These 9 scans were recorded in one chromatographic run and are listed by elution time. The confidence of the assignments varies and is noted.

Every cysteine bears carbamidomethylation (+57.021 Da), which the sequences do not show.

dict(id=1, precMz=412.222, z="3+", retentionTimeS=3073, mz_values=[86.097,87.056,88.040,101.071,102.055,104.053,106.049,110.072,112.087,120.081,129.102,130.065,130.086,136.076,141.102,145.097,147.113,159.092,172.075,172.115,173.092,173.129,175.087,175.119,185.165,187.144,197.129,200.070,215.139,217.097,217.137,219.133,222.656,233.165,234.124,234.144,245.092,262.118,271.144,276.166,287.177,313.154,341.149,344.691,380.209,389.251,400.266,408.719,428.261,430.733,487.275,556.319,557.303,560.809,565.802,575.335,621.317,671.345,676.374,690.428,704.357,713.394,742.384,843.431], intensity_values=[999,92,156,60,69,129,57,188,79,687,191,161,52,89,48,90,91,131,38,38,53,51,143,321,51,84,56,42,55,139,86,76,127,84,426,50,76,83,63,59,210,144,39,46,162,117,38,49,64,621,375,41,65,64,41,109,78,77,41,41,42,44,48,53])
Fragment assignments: y_1 (175.12); y_3(2+) (222.66); y_4(2+) (287.18); y_5(2+) (344.69); y_6(2+) (380.21); y_7(2+) (430.73); y_8(2+) (487.28); y_9(2+) (560.81); b_2 (262.12); y_4-NH3 (556.32); y_5-NH3 (671.35); y_6-NH3 (742.38); y_7-NH3 (843.43); b_2-NH3 (245.09); a_1 (87.06); a_2 (234.12); TA-CO internal (145.10); TA internal (173.09); IT-CO internal (187.14); IT-H2O internal (197.13); IT internal (215.14); imm. L/I (86.10); imm. D (88.04); imm. E (102.06); imm. R-NH3 (112.09); imm. F (120.08)
Leading candidate: NFITADELRR (firm, 99%)
Molecular formula: C53H87N17O17
Residues whose order the peaks leave open: L8-R9

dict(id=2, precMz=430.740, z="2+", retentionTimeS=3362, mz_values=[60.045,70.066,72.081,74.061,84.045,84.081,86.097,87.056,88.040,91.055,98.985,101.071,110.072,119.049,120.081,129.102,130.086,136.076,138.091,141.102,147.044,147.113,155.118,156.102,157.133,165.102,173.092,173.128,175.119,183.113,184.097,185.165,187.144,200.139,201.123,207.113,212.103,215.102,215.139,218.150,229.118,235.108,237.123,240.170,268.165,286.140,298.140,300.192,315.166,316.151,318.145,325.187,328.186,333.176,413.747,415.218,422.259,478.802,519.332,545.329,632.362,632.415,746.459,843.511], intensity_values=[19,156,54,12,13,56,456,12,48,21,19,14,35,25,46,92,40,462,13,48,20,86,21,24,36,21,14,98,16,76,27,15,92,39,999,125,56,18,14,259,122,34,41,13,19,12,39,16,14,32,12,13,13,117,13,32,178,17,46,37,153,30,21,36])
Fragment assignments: y_1 (147.11); y_2 (218.15); y_3 (333.18); y_5 (545.33); y_6 (632.36); b_2 (229.12); b_3 (316.15); y_1-H2O (129.10); y_1-NH3 (130.09); y_2-H2O (200.14); y_3-H2O (315.17); y_4-NH3 (415.22); b_3-H2O (298.14); a_1 (88.04); a_2 (201.12); VD internal (215.10); VDA internal (286.14); SIV internal (300.19); IVD internal (328.19); imm. S (60.05); imm. V (72.08); imm. K-NH3 (84.08); imm. L/I (86.10)
Leading candidate: DLSIVDAK (good, 95%)
Molecular formula: C37H65N9O14
Residues whose order the peaks leave open: D1-L2, I4-V5

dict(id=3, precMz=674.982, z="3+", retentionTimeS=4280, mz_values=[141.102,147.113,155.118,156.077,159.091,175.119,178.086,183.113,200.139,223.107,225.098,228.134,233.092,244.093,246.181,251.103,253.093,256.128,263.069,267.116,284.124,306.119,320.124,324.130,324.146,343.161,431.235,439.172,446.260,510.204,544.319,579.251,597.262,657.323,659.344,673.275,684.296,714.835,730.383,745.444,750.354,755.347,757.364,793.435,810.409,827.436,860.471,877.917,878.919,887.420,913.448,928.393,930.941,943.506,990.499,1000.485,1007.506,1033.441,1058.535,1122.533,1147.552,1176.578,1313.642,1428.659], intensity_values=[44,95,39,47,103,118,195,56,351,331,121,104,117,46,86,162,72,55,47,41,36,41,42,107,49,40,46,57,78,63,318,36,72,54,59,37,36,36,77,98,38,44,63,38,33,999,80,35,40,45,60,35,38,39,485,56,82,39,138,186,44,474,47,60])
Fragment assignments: nothing assigned
Leading candidate: not identified

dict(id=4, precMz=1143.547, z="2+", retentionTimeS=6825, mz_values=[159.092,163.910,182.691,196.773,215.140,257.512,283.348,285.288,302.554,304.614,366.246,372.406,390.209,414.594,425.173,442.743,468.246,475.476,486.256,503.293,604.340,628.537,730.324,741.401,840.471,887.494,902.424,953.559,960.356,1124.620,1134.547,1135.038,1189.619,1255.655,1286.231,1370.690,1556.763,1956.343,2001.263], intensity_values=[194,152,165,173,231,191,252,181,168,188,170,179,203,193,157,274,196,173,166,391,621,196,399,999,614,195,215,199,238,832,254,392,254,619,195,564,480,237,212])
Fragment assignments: y_3 (390.21); y_4 (503.29); y_5 (604.34); y_6 (741.40); y_7 (840.47); y_8 (953.56); y_10 (1124.62); y_11 (1255.66); y_12 (1370.69); y_13 (1556.76); b_4 (486.26); b_6 (730.32); b_4-H2O (468.25); a_2 (215.14); prec-H2O(2+) (1134.55); prec-NH3(2+) (1135.04); imm. W (159.09)
Leading candidate: ELKDEDWDMGNIVHTLTNR (firm, 99%)
Molecular formula: C97H152N28O34S
Residues whose order the peaks leave open: E1-D4, E5-D6, G10-N11, T17-R19

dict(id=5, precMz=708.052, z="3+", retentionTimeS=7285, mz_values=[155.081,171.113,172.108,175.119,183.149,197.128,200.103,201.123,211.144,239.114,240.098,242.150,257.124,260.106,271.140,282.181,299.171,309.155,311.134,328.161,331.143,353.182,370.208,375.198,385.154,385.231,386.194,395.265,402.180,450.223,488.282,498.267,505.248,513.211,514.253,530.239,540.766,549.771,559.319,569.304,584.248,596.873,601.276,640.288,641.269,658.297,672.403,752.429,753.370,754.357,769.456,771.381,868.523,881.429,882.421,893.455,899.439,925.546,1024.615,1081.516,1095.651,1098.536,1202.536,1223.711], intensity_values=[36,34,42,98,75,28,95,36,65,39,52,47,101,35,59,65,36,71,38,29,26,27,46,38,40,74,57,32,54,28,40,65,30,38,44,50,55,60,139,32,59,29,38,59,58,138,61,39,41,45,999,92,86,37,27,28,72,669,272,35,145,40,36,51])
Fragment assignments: y_1 (175.12); y_3 (375.20); y_4 (488.28); y_5 (559.32); y_6 (672.40); y_7 (769.46); y_7(2+) (385.23); y_8 (868.52); y_9 (925.55); y_10 (1024.62); y_11 (1095.65); y_12 (1223.71); b_2 (200.10); b_3 (271.14); b_4 (402.18); b_5 (530.24); b_6 (601.28); b_7 (658.30); b_8 (771.38); b_9 (899.44); b_11 (1098.54); y_7-NH3 (752.43); b_4-NH3 (385.15); b_5-NH3 (513.21); b_6-NH3 (584.25); b_7-H2O (640.29); b_7-NH3 (641.27); b_8-H2O (753.37); b_8-NH3 (754.36); b_9-H2O (881.43); b_9-NH3 (882.42); b_11-NH3 (1081.52); a_2 (172.11); GL internal (171.11); PL-CO internal (183.15); VP internal (197.13); PL internal (211.14); LQ internal (242.15); QQ internal (257.12); MQ internal (260.11); PLA internal (282.18); GLQ internal (299.17); QQA internal (328.16); AMQ internal (331.14); LQQ internal (370.21); PLAL internal (395.27)
Leading candidate: QAAMQAGLQQAVGVPLALAER (firm, 99%)
Molecular formula: C91H156N28O28S
Residues whose order the peaks leave open: Q1-A2, A19-E20

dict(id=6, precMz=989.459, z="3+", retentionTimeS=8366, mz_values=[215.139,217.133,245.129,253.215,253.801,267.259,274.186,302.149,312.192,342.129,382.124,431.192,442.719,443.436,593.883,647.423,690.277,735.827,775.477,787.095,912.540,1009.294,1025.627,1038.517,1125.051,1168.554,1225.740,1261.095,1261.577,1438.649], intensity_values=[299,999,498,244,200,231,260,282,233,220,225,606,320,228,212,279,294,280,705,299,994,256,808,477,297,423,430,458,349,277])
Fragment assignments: y_2 (274.19); y_5 (647.42); y_6 (775.48); y_7 (912.54); y_8 (1025.63); y_10 (1225.74); y_18(2+) (1038.52); y_23(2+) (1261.10); PFG internal (302.15); PFGE internal (431.19)
Leading candidate: SNPFGESGDSTSEDSEDSILHQLFIVR (good, 90%)
Molecular formula: C126H192N34O49
Residues whose order the peaks leave open: S1-F4, G5-D9, S10-D17, S18-I19, L23-I25, V26-R27

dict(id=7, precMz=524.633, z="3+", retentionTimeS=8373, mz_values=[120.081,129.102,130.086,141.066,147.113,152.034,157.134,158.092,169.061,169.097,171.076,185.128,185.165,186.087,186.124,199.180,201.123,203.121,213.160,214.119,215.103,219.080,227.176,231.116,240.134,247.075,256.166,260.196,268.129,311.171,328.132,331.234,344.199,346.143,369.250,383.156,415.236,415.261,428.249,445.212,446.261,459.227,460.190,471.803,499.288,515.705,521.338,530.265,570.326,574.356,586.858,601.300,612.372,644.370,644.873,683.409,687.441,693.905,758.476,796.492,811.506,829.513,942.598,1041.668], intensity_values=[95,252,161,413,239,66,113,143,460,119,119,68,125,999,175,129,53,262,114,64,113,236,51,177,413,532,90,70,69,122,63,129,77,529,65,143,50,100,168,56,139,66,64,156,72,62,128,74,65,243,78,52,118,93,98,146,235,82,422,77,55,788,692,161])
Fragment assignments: y_1 (147.11); y_2 (260.20); y_3 (331.23); y_4 (446.26); y_5 (574.36); y_6 (687.44); y_7 (758.48); y_8 (829.51); y_8(2+) (415.26); y_9 (942.60); y_9(2+) (471.80); y_10 (1041.67); y_10(2+) (521.34); y_11(2+) (586.86); y_12(2+) (644.37); y_13(2+) (693.91); b_2 (186.09); y_1-H2O (129.10); y_1-NH3 (130.09); y_4-H2O (428.25); y_8-H2O (811.51); b_2-NH3 (169.06); b_3-NH3 (268.13); b_4-NH3 (383.16); a_2 (158.09); LA-CO internal (157.13); LA internal (185.13); VL-CO internal (185.17); NV-CO internal (186.12); MV-CO internal (203.12); VL internal (213.16); NV internal (214.12); VD internal (215.10); DM-CO internal (219.08); MV internal (231.12); DM internal (247.08); LAA internal (256.17); MVL internal (344.20); VDM internal (346.14); LAAL internal (369.25); MVLA internal (415.24); VDMV internal (445.21); DMVL internal (459.23); NVDM internal (460.19); y_12(2+) isotope (644.87)
Leading candidate: ANVDMVLAALKDALK (firm, 99%)
Molecular formula: C69H122N18O21S
Residues whose order the peaks leave open: A1-N2

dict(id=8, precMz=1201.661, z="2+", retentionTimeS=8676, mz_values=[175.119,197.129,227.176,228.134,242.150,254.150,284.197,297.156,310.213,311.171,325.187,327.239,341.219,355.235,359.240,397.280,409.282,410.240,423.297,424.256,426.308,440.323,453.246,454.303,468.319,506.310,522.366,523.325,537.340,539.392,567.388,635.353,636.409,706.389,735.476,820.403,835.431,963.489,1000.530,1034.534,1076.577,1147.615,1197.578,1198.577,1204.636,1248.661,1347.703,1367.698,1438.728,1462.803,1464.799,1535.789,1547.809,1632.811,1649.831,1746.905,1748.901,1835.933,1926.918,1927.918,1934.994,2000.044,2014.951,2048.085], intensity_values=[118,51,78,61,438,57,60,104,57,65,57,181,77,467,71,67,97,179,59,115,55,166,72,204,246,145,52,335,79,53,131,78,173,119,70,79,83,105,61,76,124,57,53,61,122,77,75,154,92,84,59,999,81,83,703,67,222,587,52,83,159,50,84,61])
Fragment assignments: y_1 (175.12); y_3 (359.24); y_4 (506.31); y_5 (635.35); y_6 (706.39); y_7 (835.43); y_8 (963.49); y_9 (1076.58); y_10 (1204.64); y_11 (1367.70); y_12 (1438.73); y_13 (1535.79); y_14 (1649.83); y_15 (1748.90); y_16 (1835.93); y_17 (1934.99); y_18 (2048.09); b_3 (242.15); b_4 (355.24); b_5 (468.32); b_6 (567.39); y_14-NH3 (1632.81); b_7-H2O (636.41); b_8-H2O (735.48); a_4 (327.24); a_5 (440.32); a_6 (539.39); II internal (227.18); GII internal (284.20); VNP internal (311.17); GIIL internal (397.28)
Leading candidate: AGIILVSVNPAYQLQEAEFALR (firm, 99%)
Molecular formula: C110H176N28O32
Residues whose order the peaks leave open: A1-I3, A20-L21

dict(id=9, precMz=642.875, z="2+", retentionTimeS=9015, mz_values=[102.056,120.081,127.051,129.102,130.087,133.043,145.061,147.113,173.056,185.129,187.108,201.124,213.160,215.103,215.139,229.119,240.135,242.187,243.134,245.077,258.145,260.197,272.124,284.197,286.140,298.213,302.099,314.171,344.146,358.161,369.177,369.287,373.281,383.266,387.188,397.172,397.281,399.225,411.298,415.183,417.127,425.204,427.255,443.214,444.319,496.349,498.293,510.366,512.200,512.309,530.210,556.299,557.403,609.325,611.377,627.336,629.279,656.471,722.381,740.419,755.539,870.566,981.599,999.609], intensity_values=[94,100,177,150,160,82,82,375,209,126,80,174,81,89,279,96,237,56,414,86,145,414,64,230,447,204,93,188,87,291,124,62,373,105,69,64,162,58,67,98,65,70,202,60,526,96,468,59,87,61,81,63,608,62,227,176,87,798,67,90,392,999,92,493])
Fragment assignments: y_1 (147.11); y_2 (260.20); y_3 (373.28); y_4 (444.32); y_5 (557.40); y_6 (656.47); y_7 (755.54); y_8 (870.57); y_9 (999.61); b_2 (173.06); b_3 (286.14); b_4 (415.18); b_5 (530.21); b_6 (629.28); y_1-H2O (129.10); y_1-NH3 (130.09); y_2-H2O (242.19); y_9-H2O (981.60); b_4-H2O (397.17); b_5-H2O (512.20); a_2 (145.06); a_3 (258.15); a_4 (387.19); LA internal (185.13); DV-CO internal (187.11); DL-CO internal (201.12); VL internal (213.16); DV internal (215.10); LE-CO internal (215.14); DL internal (229.12); LE internal (243.13); ED internal (245.08); VLA internal (284.20); LAL internal (298.21); DVV internal (314.17); EDV internal (344.15); DLE internal (358.16); VVLA internal (383.27); VLAL internal (397.28); LALL internal (411.30); DVVL internal (427.26); EDVV internal (443.21); imm. E (102.06)
Leading candidate: GDLEDVVLALLK (firm, 99%)
Molecular formula: C58H101N13O19
Residues whose order the peaks leave open: G1-D2

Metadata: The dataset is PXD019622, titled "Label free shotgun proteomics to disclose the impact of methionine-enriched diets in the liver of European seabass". Organism(s): Dicentrarchus labrax. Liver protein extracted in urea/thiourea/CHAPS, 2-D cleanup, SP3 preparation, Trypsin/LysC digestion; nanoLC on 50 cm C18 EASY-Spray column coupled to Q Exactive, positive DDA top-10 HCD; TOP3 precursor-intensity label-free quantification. Sample conditions: material: liver; time: 85 days of feeding. The digest was prepared with trypsin. Tandem mass spectra were obtained on Q Exactive.